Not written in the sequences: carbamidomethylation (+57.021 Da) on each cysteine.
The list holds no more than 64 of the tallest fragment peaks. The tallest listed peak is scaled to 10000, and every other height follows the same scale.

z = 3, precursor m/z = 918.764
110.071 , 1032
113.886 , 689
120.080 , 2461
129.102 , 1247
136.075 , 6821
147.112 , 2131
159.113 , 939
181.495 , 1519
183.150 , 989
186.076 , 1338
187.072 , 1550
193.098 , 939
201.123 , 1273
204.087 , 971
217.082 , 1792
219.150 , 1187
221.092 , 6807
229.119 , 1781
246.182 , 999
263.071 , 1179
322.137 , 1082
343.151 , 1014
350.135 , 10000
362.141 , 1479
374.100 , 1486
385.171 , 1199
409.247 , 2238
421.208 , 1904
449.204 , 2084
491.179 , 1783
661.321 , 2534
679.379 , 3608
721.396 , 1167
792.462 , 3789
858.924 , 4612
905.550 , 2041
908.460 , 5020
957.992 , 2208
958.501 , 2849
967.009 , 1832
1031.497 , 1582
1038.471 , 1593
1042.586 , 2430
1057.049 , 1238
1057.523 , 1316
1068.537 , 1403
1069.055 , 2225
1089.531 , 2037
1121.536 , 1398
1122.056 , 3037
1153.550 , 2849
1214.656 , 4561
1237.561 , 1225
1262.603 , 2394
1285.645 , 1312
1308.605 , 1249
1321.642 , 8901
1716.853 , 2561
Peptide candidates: {"YGEVEDM[Oxidation]VVCDNIGDHIIGNVYVK": "confident, 99%"}
Modified residues: oxidation on M7
Molecular formula: C119H184N30O41S2
Monoisotopic mass: 2753.2677 Da
Matched intensity: 60%
Bonds covered: 14 of 23
Protein match: U2 snRNP auxiliary factor, putative (TGME49_236910, A0A125YHP5)
Species: Toxoplasma gondii
Neutral mass: 2753.270 Da
Residues the ladder does not order: Y1-G2, E5-M7, C10-D11, N12-I13, G14-H16, G19-V21
Peaks accounted for:
147.112  y1
246.182  y2
409.247  y3
679.379  y6
792.462  y7
905.550  y8
1214.656  y11
721.396  y13(2+)
1716.853  y15
858.924  y15(2+)
908.460  y16(2+)
957.992  y17(2+)
1153.550  y20(2+)
221.092  b2
350.135  b3
449.204  b4
129.102  y1-H2O
193.098  a2
322.137  a3
421.208  a4
187.072  GE internal
201.123  EV-CO internal
229.119  EV internal
263.071  DM[Oxidation] internal
362.141  DM[Oxidation]V internal
491.179  VEDM[Oxidation] internal
110.071  imm(H)
136.075  imm(Y)
958.501  y17(2+) isotope

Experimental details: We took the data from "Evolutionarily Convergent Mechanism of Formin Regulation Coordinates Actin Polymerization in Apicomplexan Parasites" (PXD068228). Origin (species): Toxoplasma gondii ME49. The sample: strain: ME49; extract: in-gel tryptic digest. The peptides result from digestion with trypsin. Instrument | Orbitrap Eclipse.